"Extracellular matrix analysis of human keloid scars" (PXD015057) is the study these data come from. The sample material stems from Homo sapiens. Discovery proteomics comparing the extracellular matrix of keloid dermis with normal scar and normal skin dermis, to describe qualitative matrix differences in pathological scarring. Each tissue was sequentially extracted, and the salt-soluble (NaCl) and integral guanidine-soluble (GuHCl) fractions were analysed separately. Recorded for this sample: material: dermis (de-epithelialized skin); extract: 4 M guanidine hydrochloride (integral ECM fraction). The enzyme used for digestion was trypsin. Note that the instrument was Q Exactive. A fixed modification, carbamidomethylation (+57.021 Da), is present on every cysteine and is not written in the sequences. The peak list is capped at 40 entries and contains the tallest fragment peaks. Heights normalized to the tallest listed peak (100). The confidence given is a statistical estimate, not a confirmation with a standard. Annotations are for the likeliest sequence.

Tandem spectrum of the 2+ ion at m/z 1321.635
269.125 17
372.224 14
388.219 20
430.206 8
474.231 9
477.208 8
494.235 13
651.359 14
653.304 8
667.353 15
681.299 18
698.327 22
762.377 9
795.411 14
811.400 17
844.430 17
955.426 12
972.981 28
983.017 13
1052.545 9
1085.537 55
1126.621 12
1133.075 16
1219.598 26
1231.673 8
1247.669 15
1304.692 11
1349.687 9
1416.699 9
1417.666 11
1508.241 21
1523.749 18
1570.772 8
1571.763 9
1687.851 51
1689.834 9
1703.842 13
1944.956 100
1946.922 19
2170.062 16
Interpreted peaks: 651.359 y7 | 795.411 y9 | 1349.687 y15 | 1687.851 y19 | 844.430 y19^2+ | 1944.956 y22 | 972.981 y22^2+ | 2170.062 y25 | 1085.537 y25^2+ | 1219.598 y28^2+ | 698.327 b8 | 955.426 b11 | 681.299 b8-NH3 | 269.125 internal-PGN | 494.235 internal-PGNPGA
Possible identities:
1. GFPGNPGAP(ox)GSP(ox)GPAGQQGAIGSPGPAGPR (outside chance, 20%)
2. GFPGNPGAP(ox)GSPGPAGQQGAIGSP(ox)GPAGPR (outside chance, 15%)
Positional isomers that this scan does not fully resolve.
Precursor neutral mass: 2641.255 Da